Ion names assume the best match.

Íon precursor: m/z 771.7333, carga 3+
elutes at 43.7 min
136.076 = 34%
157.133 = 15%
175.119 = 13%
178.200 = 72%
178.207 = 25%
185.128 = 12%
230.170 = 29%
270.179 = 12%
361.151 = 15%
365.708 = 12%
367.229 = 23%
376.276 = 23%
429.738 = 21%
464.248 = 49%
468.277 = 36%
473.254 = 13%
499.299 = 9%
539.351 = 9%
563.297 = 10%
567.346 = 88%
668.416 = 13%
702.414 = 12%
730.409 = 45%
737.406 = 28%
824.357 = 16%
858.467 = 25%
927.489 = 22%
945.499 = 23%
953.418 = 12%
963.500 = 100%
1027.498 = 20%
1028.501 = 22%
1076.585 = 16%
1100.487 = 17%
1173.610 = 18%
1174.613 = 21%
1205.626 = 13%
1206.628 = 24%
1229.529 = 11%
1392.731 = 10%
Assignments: 175.119: y1 +R, 563.297: y4 +QM(ox)L, 1027.498: y8, 367.229: b1 +(tmt)-H, 468.277: b2 +T, 567.346: b3 +V, 730.409: b4 +Y, 365.708: b4²⁺, 858.467: b5 +Q, 429.738: b5²⁺, 945.499: b6 +S, 473.254: b6²⁺, 1173.610: b8 +VE, 499.299: y4-CH4SO, 737.406: y6-CH4SO, 963.500: y8-CH4SO, 1076.585: y9-CH4SO, 1205.626: y10-CH4SO, 927.489: b6-H2O, 464.248: b6-H2O²⁺, 539.351: a3, 702.414: a4, 136.076: immonium Y, 230.170: whole tag, 1028.501: y8 isotope, 1174.613: b8 isotope
Rank 1: (tmt)-HTVYQSVELPETHQM(ox)LR - 99%
Formula: C98[13C]4H162N27[15N]O31S; Calculated mass: 2312.1786 Da; Mass error: -0.2 ppm; Observed mass: 2312.178 Da; Order taken from the database: V7-E8, P10-H13, Q14-L16

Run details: Derived from Mus musculus. Proteins were proteolysed with trypsin. Fragment spectra were generated by HCD and measured on Orbitrap Fusion Lumos.